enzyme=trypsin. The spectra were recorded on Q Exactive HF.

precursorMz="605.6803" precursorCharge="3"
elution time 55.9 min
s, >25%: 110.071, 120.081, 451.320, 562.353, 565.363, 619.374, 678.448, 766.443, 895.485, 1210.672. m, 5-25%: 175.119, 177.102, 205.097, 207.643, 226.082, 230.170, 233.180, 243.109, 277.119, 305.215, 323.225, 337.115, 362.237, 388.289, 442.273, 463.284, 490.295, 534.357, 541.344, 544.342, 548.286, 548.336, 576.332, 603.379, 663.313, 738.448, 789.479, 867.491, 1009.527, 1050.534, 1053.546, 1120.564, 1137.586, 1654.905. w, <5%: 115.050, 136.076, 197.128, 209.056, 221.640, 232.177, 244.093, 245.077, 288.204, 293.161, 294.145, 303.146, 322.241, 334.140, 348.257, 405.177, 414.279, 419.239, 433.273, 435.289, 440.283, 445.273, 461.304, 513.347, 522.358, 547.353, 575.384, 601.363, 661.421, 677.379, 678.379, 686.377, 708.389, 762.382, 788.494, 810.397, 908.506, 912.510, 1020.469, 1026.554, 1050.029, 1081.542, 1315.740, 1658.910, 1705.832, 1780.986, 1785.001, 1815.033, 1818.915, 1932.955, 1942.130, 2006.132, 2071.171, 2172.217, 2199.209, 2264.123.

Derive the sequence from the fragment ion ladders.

The precursor sits at m/z 605.6803 with charge 3+, so the neutral mass is 1814.019 Da.

Beginning at water plus a proton (19.018), read the y ions from the C-terminus:
y1 451.320: +432.302 = K(+304.21)
y2 565.363: +114.043 = N
y3 678.448: +113.085 = L/I
Step from the final y ion to the whole peptide (MH+): 1136.58 = a gap, left open

Start at 1.007 (a proton) and follow the b series from the N-terminus:
b1 362.237: +361.230 = G with the terminal +304.21
b2 463.284: +101.047 = T
b3 562.353: +99.069 = V
b4 619.374: +57.021 = G
b5 766.443: +147.069 = F
b6 895.485: +129.042 = E
b7 1009.527: +114.042 = N
b8 1137.586: +128.059 = Q
Spacing between the final b ion and MH+ minus water: 659.43 = a gap, left open

The matching peptide is [+304.2071]-GTVGFENQINK[+304.2071]; 1814.018 Da is its calculated mass. The masses do not tell L from I, so that choice is not read from the ladders.

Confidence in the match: 0.99
Fragment annotation:
ion	m/z
y1	451.320
y2	565.363
y3	678.448
b1	362.237
b2	463.284
b3	562.353
b4	619.374
b5	766.443
b6	895.485
b7	1009.527
b8	1137.586
y2-H2O	547.353
y2-NH3	548.336
y3-NH3	661.421
y4-H2O	788.494
y4-NH3	789.479
b2-H2O	445.273
b3-H2O	544.342
b4-H2O	601.363
b8-NH3	1120.564
a2	435.289
a3	534.357
a5	738.448
a6	867.491
parent	1815.033
internal GF-CO	177.102
internal GF	205.097
internal EN-H2O	226.082
internal NQ	243.109
internal EN	244.093
internal FE	277.119
internal GFE	334.140
imm F	120.081
intact tag	305.215